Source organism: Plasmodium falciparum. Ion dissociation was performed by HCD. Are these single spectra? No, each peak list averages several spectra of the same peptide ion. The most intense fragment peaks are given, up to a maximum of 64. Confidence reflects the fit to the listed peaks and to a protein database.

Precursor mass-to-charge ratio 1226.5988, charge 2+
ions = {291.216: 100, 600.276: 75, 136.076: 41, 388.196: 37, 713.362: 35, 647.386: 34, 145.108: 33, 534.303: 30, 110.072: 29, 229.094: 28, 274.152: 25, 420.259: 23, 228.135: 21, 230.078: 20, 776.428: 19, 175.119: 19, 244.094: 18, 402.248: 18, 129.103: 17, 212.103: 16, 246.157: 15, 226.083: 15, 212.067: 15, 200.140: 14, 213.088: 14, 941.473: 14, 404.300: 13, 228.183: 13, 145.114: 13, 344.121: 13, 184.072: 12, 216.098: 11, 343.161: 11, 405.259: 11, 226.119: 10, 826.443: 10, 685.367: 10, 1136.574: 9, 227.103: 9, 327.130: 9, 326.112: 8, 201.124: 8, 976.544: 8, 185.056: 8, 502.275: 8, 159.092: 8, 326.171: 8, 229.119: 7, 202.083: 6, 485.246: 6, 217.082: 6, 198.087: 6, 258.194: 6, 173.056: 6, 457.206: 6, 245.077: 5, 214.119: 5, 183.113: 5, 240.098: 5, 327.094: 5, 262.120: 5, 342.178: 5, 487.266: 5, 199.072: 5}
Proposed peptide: (+144.10)-ENPDLLDNNFC(+57.02)SLELNEK(+144.10) (confidence 99%)
Modified residues: an iTRAQ 4-plex tag on the N-terminus, carbamidomethylation on C11 and an iTRAQ 4-plex tag on K18
Chemical formula: C99[13C]6H166N26[15N]2O37S
Calculated monoisotopic mass: 2451.1831 Da
Matched intensity: 72%
Bonds covered: 14 of 17
Residues whose order the peaks leave open: N8-F10, S12-L13
Assignments:
- 291.216: y1
- 600.276: b4
- 388.196: b2
- 713.362: b5
- 647.386: y4
- 145.108: whole tag
- 534.303: y3
- 229.094: internal NN
- 274.152: b1
- 420.259: y2
- 228.135: internal LN
- 230.078: internal DN
- 776.428: y5
- 244.094: internal NE
- 402.248: y2-H2O
- 212.103: internal NP
- 246.157: a1
- 226.083: internal NE-H2O
- 200.140: internal LN-CO
- 213.088: internal PD
- 941.473: b7
- 344.121: internal DNN
- 216.098: internal NE-CO
- 343.161: internal LDN
- 826.443: b6
- 685.367: a5
- 1136.574: y8
- 327.130: internal NPD
- 201.124: internal SL
- 976.544: y7
- 326.171: internal PDL
- 229.119: internal DL
- 202.083: internal DN-CO
- 485.246: b3
- 457.206: internal LDNN
- 183.113: internal SL-H2O
- 262.120: internal NF